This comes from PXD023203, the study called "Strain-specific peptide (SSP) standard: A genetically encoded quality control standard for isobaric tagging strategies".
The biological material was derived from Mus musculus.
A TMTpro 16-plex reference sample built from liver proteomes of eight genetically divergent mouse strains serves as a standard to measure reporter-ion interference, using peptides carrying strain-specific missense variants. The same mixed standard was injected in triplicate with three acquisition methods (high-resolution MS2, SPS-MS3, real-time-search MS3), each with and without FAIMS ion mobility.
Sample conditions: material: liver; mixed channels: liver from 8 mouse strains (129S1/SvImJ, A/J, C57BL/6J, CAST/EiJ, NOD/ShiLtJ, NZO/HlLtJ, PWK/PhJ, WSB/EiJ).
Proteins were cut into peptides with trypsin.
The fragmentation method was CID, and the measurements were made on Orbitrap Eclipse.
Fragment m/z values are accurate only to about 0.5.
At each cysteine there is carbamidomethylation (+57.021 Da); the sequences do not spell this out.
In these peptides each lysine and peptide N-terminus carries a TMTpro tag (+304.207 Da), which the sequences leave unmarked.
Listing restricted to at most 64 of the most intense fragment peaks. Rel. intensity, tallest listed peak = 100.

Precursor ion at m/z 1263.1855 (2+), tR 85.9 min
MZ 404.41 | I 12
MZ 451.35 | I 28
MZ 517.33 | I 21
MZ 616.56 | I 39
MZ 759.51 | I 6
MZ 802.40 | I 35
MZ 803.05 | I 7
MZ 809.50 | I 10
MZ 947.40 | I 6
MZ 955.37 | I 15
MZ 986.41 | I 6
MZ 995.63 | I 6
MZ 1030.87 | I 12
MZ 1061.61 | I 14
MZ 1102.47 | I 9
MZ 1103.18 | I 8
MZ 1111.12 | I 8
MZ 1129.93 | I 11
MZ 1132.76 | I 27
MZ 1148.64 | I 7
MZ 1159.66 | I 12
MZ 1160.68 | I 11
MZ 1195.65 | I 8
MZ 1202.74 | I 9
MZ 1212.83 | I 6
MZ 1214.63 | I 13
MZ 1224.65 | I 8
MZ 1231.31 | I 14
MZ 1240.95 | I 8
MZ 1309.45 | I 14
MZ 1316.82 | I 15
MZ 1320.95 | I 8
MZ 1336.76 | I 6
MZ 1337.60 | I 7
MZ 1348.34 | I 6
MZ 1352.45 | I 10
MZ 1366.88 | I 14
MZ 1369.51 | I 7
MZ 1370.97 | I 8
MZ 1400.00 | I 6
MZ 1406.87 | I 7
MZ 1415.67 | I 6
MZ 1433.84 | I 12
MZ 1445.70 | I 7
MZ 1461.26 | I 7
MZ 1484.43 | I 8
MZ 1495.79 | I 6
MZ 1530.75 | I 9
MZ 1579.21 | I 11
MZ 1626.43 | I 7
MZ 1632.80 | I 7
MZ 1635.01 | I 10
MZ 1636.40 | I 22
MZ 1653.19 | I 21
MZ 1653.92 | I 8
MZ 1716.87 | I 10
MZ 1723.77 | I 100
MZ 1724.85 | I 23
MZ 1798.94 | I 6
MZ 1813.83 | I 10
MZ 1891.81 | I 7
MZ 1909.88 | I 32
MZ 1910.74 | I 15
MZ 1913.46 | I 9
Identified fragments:
- y1 +K, 451.35
- y4 +MNI, 809.50
- y5 +W, 995.63
- y6 +H, 1132.76
- y8 +FS, 1366.88
- y9 +E, 1495.79
- y11 +PM, 1723.77
- y12 +W, 1909.88
- y12++, 955.37
- y14++ +LV, 1061.61
- b1 +V, 404.41
- b2 +L, 517.33
- b3 +V, 616.56
- b4 +W, 802.40
- b6 +PM, 1030.87
- b7 +E, 1159.66
- b10 +FSH, 1530.75
- b11 +W, 1716.87
- y7-NH3, 1202.74
- y12-H2O, 1891.81
- y11 isotope, 1724.85
- y12 isotope, 1910.74
Match: VLVWPMEFSHWMNIK
Assignment confidence: 0.99
Other candidates: none
Molecular formula: C108[13C]14H183N23[15N]4O26S2 | Calculated mass: 2524.3620 Da | Precursor error: -2.2 ppm | Share of listed intensity explained: 54% | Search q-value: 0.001